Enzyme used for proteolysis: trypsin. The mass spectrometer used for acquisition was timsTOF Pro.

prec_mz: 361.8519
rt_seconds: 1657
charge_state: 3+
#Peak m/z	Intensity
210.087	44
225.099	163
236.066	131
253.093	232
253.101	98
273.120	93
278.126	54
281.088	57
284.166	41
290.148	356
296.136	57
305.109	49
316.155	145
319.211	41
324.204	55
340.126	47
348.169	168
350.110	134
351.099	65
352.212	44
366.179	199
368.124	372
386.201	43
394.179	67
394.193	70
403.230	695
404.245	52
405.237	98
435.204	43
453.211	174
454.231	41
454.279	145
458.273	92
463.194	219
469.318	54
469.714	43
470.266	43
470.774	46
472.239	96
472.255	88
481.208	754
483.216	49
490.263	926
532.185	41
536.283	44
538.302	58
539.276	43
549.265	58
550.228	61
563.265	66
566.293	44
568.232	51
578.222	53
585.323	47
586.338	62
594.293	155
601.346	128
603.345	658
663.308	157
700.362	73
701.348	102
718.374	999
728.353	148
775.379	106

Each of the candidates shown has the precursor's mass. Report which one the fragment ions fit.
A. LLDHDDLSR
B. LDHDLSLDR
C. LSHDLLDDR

B, that is, LDHDLSLDR. Count the b and y ions that match: 2 for A, 8 for B and 3 for C.

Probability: 99%
Fragment assignments: 225.099 = DH-CO internal | 253.093 = DH internal | 273.120 = y2-NH3 | 290.148 = y2 | 348.169 = b3-H2O | 366.179 = b3 | 368.124 = DHD internal | 386.201 = y3-NH3 | 403.230 = y3 | 453.211 = a4 | 463.194 = b4-H2O | 472.255 = y4-H2O | 481.208 = b4 | 490.263 = y4 | 566.293 = a5 | 594.293 = b5 | 603.345 = y5 | 663.308 = b6-H2O | 700.362 = y6-H2O | 701.348 = y6-NH3 | 718.374 = y6